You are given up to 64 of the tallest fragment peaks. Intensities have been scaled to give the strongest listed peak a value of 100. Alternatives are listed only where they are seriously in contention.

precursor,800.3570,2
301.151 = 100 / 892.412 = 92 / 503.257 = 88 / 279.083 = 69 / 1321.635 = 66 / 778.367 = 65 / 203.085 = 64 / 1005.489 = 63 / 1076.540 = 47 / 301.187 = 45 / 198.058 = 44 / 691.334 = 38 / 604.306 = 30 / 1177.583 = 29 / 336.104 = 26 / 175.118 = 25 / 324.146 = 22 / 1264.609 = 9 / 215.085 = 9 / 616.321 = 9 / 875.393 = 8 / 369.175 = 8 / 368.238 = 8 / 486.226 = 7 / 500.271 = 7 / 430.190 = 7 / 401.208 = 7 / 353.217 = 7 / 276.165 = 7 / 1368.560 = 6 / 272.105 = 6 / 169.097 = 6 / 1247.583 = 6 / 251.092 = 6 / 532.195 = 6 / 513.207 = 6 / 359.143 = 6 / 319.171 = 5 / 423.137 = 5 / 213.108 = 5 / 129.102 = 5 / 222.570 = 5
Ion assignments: [(175.118, "y1"), (319.171, "y3"), (503.257, "y5"), (604.306, "y6"), (691.334, "y7"), (778.367, "y8"), (892.412, "y9"), (1005.489, "y10"), (1076.540, "y11"), (1177.583, "y12"), (1264.609, "y13"), (1321.635, "y14"), (279.083, "b2"), (336.104, "b3"), (423.137, "b4"), (486.226, "y5-NH3"), (875.393, "y9-NH3"), (1247.583, "y13-NH3"), (215.085, "b2-CH4SO"), (272.105, "b3-CH4SO"), (251.092, "a2")]
What it could be:
  MM[Oxidation]GSTALNSSTPSGSR | 50%
  M[Oxidation]MGSTALNSSTPSGSR | 45%
The doubt is over which residue is modified.
Precursor neutral mass: 1598.699 Da

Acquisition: The sample: organism: cyanobacterial consortium (Candidatus Phormidium alkaliphilum with heterotrophic bacteria); material: cell pellet; treatment: 13C-bicarbonate (2% 13C); setting: stirred photobioreactor, 16:8 h light:dark. The peptides come from proteins digested with trypsin. The instrument in this experiment was Q Exactive; ions were fragmented by HCD.